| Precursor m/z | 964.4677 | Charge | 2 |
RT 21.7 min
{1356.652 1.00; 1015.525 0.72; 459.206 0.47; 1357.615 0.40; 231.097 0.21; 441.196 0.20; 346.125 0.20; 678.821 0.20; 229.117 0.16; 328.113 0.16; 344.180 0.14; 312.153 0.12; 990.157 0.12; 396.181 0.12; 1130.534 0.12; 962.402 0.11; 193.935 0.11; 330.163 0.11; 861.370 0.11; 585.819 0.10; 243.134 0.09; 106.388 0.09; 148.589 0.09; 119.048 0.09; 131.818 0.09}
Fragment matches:
1015.53  y8
1130.53  y9 +D
1356.65  y11 +PE
678.82  y11 2+
229.12  b2 +LD
330.16  b3 +T
459.21  b4 +E
312.15  b3-H2O
441.20  b4-H2O
231.10  internal-TE
243.13  internal-EL
328.11  internal-DTE-H2O
344.18  internal-TEL
346.13  internal-DTE
Peptide call: LDTELPEDPFQFTFTK (prob. 0.90)
Formula: C90H130N18O29
Calculated monoisotopic mass: 1926.9251 Da
Intensity explained: 73%
Backbone bonds with an ion: 6 of 15
Species: Dictyostelium discoideum
Neutral mass: 1926.921 Da
Residues whose order the peaks leave open: L1-D2, P6-E7, P9-K16

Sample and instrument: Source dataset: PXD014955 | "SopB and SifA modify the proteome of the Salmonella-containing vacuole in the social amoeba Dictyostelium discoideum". The study covers Dictyostelium discoideum and Salmonella enterica subsp. enterica serovar Typhimurium str. 14028S. The digestion used trypsin. Mass spectrometer: Q Exactive. Fragmentation method: HCD.